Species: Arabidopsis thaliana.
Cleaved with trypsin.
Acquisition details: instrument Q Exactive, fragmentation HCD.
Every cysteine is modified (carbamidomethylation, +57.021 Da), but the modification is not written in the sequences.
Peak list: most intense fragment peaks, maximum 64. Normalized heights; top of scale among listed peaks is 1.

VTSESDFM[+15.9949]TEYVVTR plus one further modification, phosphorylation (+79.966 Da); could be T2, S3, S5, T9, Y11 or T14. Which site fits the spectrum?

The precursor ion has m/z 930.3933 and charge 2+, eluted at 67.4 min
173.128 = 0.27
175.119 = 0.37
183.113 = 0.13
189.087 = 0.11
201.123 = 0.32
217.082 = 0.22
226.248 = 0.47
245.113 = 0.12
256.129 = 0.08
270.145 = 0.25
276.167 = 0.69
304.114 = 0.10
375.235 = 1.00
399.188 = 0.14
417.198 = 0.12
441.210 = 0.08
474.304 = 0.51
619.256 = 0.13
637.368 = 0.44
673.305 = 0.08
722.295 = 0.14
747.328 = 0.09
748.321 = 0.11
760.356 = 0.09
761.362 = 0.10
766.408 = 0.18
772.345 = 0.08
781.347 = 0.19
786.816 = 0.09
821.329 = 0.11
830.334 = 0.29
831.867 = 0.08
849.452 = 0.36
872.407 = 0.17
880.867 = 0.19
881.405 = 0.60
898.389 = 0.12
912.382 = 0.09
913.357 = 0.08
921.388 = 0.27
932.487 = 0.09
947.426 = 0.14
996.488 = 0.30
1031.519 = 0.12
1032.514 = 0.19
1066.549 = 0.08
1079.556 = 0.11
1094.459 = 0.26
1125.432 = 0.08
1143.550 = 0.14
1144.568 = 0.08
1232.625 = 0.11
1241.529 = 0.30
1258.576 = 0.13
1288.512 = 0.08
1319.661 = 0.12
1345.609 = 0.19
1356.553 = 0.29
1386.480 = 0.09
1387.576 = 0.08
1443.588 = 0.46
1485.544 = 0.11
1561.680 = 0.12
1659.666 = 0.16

The evidence from y(5) at 637.368 and y(6) at 766.408 fits T9 and not Y11. y(8) at 1094.459, y(9) at 1241.529 and y(10) at 1356.553 can be matched with the modification on T9, but not with it on S5. Agreement with y(2) at 276.167, y(3) at 375.235 and y(4) at 474.304 is found for T9 but not for T14. Site assignment: T9 (VTSESDFM[+15.9949]T[+79.9663]EYVVTR).

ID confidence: almost certain
Explained peaks:
175.119  y(1)
276.167  y(2)
375.235  y(3)
474.304  y(4)
637.368  y(5)
766.408  y(6)
947.426  y(7)
1094.459  y(8)
1241.529  y(9)
1356.553  y(10)
1443.588  y(11)
722.295  y(11)++
786.816  y(12)++
1659.666  y(13)
830.334  y(13)++
201.123  b(2)
417.198  b(4)
619.256  b(6)
913.357  b(8)
1386.480  b(11)
1485.544  b(12)
849.452  y(7)-H3PO4
996.488  y(8)-H3PO4
1143.550  y(9)-H3PO4
1258.576  y(10)-H3PO4
1345.609  y(11)-H3PO4
673.305  y(11)-H3PO4++
1561.680  y(13)-H3PO4
781.347  y(13)-H3PO4++
821.329  y(13)-H2O++
831.867  y(14)-H3PO4++
183.113  b(2)-H2O
270.145  b(3)-H2O
399.188  b(4)-H2O
748.321  b(7)-H2O
1125.432  b(10)-H3PO4
1288.512  b(11)-H3PO4
1387.576  b(12)-H3PO4
173.128  a(2)
881.405  precursor-H3PO4++
898.389  precursor-CH4SO++
921.388  precursor-H2O++
189.087  internal TS
217.082  internal SE
304.114  internal SES